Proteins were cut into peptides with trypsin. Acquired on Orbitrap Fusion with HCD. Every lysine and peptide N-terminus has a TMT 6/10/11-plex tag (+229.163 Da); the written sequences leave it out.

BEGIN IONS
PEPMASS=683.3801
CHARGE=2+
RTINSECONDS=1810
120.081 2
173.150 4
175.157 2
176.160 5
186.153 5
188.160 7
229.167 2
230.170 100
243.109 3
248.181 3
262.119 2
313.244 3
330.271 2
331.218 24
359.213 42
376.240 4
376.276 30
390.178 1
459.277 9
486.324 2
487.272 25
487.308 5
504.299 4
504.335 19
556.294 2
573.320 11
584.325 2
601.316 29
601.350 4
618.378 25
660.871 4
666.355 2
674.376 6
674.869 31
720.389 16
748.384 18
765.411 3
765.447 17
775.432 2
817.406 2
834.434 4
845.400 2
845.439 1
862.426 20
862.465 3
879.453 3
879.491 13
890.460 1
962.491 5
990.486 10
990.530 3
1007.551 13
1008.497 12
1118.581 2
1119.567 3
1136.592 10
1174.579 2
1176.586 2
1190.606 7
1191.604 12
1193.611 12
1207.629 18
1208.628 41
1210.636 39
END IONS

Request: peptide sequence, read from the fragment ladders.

Precursor neutral mass is 1364.746 Da (m/z 683.3801, charge state 2+).

The y series goes from the C-terminus, and its starting value is water plus a proton (19.018):
y1 376.276: +357.258 = K(+229.16)
y2 504.335: +128.059 = Q
y3 618.378: +114.043 = N
y4 765.447: +147.069 = F
y5 879.491: +114.044 = N
y6 1007.551: +128.060 = Q
Between the last y ion and the whole peptide (MH+): 358.20 = E with the terminal +229.16

b-ion series, N-terminus onward, starting at 1.007 (a proton):
b1 359.213: +358.206 = E with the terminal +229.16
b2 487.272: +128.059 = Q
b3 601.316: +114.044 = N
b4 748.384: +147.068 = F
b5 862.426: +114.042 = N
b6 990.486: +128.060 = Q
Mass difference, last b ion to MH+ minus H2O: 357.26 = K(+229.16)

The matching sequence is EQNFNQK, which has a calculated mass of 1364.745 Da.

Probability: 0.99
Labelled peaks:
376.28: y1 +K
504.34: y2 +Q
618.38: y3 +N
765.45: y4 +F
879.49: y5 +N
1007.55: y6 +Q
359.21: b1 +E
487.27: b2 +Q
601.32: b3 +N
748.38: b4 +F
862.43: b5 +N
990.49: b6 +Q
486.32: y2-18
487.31: y2-17
601.35: y3-17
862.47: y5-17
990.53: y6-17
845.40: b5-17
331.22: a1
459.28: a2
573.32: a3
720.39: a4
834.43: a5
962.49: a6
674.38: parent-18^2
674.87: parent-17^2
243.11: internal QN
262.12: internal NF
390.18: internal QNF
120.08: imm(F)
230.17: intact tag